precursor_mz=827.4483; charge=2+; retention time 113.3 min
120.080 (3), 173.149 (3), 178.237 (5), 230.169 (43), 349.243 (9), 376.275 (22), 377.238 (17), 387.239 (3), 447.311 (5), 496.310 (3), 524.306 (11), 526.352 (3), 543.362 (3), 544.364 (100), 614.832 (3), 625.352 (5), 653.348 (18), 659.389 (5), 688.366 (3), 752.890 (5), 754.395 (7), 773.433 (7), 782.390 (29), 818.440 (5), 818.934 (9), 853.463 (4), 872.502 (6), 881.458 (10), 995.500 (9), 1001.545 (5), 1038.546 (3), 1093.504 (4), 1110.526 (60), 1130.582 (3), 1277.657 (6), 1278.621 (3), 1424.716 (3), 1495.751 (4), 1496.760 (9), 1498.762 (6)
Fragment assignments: y1 +K(tmt) 376.275, y2 +A 447.311, y3 +P 544.364, y4 +D 659.389, y5 +N 773.433, y6 +V 872.502, y7 +E 1001.545, y8 +E 1130.582, y9 +F 1277.657, b1 +(tmt)-F 377.238, b2 +F 524.306, b3 +E 653.348, b4 +E 782.390, b5 +V 881.458, b6 +N 995.500, b7 +D 1110.526, b9 +PA 1278.621, y3-H2O 526.352, b7-NH3 1093.504, a1 349.243, a2 496.310, a3 625.352, a4 754.395, a5 853.463, parent-H2O²⁺ 818.440, parent-NH3²⁺ 818.934, immonium F 120.080, whole tag 230.169
First choice: (tmt)-FFEEVNDPAK(tmt)
P(correct): 0.99
Other contenders: none in contention
PTMs: a TMT 6/10/11-plex tag on the N-terminus and a TMT 6/10/11-plex tag on K10; Chemical formula: C71[13C]8H118N14[15N]2O22; Error: +0.3 ppm; Share of listed intensity explained: 89%; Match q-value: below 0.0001; Protein match: Very long-chain specific acyl-CoA dehydrogenase, mitochondrial (ACADVL, A0ABI7XNW4); Taxon: Felis catus

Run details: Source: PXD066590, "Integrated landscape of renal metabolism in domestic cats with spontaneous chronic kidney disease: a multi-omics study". This sample is of Felis catus origin. Sample conditions: material: kidney cortex. The digesting enzyme was trypsin. Data were collected on Orbitrap Fusion Lumos.